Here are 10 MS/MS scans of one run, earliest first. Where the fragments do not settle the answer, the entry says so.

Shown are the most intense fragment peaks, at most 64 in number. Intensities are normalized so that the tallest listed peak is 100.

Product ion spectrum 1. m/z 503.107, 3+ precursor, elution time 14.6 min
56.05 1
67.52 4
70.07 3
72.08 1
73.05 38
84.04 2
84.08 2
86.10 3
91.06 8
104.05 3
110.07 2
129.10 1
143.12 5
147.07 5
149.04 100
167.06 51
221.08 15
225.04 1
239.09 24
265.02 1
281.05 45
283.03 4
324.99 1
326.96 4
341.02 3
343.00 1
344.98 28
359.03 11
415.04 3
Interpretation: no peptide assigned
Observed mass: 1506.299 Da

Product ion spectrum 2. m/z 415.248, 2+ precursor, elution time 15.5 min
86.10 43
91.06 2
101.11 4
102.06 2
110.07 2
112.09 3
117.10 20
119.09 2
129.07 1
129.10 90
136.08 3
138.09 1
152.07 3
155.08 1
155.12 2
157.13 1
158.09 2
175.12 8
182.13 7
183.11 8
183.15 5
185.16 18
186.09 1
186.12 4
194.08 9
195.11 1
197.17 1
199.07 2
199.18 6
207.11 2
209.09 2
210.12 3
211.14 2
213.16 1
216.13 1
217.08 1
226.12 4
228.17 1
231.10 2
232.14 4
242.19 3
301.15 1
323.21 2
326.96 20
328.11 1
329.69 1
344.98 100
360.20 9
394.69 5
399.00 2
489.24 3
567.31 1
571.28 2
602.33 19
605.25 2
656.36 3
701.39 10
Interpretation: KIDQLGR (tentative)
Observed mass: 828.481 Da
Peak assignments: 86.10 = immonium L/I, 101.11 = a1, 112.09 = immonium R-NH3, 158.09 = y1-NH3, 175.12 = y1, 232.14 = y2, 242.19 = b2, 571.28 = y5-NH3, 701.39 = y6

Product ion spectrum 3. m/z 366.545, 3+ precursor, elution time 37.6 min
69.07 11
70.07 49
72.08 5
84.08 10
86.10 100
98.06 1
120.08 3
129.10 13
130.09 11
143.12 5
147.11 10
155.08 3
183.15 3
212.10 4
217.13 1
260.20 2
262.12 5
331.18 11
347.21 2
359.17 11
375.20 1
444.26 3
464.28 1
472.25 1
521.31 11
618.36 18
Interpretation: unknown
Observed mass: 1096.613 Da

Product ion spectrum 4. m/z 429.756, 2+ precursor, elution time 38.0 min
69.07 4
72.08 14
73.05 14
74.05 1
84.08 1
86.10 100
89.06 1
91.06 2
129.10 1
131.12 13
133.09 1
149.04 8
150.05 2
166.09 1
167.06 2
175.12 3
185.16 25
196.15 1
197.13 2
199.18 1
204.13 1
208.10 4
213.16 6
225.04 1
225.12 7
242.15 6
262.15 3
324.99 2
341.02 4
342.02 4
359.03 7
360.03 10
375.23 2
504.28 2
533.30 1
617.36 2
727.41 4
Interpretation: IQLEISR (fairly confident)
Molecular formula: C37H67N11O12; Observed mass: 857.497 Da
Peak assignments: 86.10 = immonium L/I, 175.12 = y1, 225.12 = b2-NH3, 242.15 = b2, 262.15 = y2, 375.23 = y3, 504.28 = y4, 617.36 = y5, 727.41 = y6-H2O

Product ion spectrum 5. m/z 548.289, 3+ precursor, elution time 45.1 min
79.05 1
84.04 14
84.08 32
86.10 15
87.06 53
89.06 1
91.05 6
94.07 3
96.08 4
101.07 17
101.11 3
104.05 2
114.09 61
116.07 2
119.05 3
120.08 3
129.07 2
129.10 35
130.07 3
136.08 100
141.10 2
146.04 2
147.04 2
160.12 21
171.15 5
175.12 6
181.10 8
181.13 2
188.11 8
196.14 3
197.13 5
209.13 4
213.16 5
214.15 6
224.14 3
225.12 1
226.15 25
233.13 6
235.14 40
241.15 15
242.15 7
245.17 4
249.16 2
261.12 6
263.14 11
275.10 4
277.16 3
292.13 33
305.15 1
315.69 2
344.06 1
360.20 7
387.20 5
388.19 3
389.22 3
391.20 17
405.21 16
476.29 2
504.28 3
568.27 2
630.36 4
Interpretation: none found
Observed mass: 1641.845 Da

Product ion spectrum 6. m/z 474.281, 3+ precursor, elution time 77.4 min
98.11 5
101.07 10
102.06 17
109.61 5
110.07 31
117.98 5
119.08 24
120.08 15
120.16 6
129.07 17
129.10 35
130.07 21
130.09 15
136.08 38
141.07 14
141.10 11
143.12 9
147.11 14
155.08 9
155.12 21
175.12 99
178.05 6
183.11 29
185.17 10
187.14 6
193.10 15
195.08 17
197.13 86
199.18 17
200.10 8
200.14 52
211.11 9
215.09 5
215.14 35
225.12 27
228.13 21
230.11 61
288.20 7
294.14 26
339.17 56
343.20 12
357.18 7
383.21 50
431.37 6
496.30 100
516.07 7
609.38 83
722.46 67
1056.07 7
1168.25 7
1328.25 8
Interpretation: ELNITQIIIAHR (confident)
Molecular formula: C63H109N19O18; Observed mass: 1419.821 Da
Peak assignments: 101.07 = immonium Q, 102.06 = a1, 110.07 = immonium H, 175.12 = y1, 200.14 = int. LN-CO, 215.14 = a2, 225.12 = b2-H2O, 228.13 = int. LN, 230.11 = int. TQ, 339.17 = b3-H2O, 343.20 = int. ITQ, 357.18 = b3, 383.21 = y3, 496.30 = y4, 609.38 = y5, 722.46 = y6

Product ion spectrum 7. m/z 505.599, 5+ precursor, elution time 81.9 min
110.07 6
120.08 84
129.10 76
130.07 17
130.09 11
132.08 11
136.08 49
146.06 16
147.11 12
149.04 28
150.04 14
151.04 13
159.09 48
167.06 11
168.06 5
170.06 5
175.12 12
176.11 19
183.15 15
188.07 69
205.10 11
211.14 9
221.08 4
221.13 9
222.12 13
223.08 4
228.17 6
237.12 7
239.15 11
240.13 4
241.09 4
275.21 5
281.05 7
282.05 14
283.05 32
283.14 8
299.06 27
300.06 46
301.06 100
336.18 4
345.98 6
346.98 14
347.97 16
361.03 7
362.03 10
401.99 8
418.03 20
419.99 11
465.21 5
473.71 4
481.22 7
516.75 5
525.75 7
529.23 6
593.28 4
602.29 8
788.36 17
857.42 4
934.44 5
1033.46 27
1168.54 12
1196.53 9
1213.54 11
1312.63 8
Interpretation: no reliable match
Observed mass: 2522.959 Da

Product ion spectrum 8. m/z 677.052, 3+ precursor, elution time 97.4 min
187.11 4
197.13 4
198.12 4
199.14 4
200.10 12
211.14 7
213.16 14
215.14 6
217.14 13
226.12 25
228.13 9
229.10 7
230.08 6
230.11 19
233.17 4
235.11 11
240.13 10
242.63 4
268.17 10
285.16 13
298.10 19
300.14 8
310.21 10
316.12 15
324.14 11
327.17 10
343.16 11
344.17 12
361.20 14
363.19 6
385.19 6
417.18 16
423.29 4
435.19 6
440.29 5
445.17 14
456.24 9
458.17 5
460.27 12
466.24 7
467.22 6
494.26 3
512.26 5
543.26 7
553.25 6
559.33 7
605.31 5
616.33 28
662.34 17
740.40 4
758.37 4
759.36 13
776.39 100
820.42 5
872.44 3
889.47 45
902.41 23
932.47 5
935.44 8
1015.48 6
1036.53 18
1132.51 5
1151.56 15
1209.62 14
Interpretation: NGILPIVLPKEDVSYLMK (tentative)
Observed mass: 2028.134 Da
Peak assignments: 285.16 = b3, 605.31 = y10 2+, 740.40 = y6, 1209.62 = y10
Further peaks fit a co-eluting peptide: EADFINCVVWR, charge 2, m/z 676.33; its peaks: 316.12 = b3, 361.20 = y2, 460.27 = y3, 559.33 = y4, 662.34 = y5, 776.39 = y6, 889.47 = y7, 1036.53 = y8, 1151.56 = y9

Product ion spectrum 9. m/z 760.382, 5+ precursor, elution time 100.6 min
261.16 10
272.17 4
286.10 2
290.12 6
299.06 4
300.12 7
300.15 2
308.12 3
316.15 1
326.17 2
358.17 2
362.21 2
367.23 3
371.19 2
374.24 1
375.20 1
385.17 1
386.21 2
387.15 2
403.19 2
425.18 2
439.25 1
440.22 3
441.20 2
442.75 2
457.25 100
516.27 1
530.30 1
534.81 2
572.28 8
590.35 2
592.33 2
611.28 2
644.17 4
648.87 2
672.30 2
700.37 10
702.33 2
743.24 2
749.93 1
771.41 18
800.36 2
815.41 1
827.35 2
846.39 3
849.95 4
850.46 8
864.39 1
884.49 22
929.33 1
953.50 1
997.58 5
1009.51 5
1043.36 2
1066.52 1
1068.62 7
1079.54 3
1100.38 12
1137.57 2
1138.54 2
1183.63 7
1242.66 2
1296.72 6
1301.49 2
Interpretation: no confident match
Observed mass: 3796.874 Da

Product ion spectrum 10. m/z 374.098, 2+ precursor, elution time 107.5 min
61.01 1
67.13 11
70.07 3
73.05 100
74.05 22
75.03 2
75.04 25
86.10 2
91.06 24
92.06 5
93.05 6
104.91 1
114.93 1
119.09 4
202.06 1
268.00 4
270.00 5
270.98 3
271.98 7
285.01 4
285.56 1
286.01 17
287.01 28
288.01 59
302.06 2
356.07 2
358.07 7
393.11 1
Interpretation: no peptide assigned
Observed mass: 746.181 Da

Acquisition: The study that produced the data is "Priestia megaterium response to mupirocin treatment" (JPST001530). Sampled organism(s): Priestia megaterium NBRC 15308 = ATCC 14581. The sample: strain: NBRC 15308 (ATCC 14581). Proteins were subjected to digestion with trypsin. Mass spectrometer used: Q Exactive.